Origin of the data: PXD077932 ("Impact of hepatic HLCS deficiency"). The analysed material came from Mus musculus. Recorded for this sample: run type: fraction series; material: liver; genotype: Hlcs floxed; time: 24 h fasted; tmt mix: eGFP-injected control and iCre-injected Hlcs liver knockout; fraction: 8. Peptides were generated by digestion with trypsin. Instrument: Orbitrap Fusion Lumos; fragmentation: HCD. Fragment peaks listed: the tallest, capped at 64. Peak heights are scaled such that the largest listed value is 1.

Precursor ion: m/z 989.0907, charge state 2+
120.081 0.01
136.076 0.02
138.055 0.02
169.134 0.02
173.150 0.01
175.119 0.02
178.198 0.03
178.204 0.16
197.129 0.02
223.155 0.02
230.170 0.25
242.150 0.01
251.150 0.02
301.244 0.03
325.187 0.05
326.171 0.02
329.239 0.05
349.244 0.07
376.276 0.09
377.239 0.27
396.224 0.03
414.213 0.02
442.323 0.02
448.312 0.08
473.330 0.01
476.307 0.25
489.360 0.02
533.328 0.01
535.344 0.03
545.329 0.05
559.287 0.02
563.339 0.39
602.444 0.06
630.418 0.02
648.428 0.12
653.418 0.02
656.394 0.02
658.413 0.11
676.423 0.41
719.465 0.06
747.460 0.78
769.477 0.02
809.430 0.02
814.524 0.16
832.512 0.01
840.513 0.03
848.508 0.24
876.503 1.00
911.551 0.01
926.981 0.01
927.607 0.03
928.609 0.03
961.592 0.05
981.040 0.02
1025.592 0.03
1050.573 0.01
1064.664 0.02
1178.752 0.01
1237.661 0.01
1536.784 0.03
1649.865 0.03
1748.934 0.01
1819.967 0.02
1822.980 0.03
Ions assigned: 376.28: y1, 489.36: y2, 602.44: y3, 814.52: y5, 927.61: y6, 1064.66: y7, 242.15: b3, 1050.57: b10, 136.08: immonium Y, 230.17: intact tag, 928.61: y6 isotope
Match: GLAPVQAYLHIPDIIK(tmt) (65%); or another sequence or form (35%)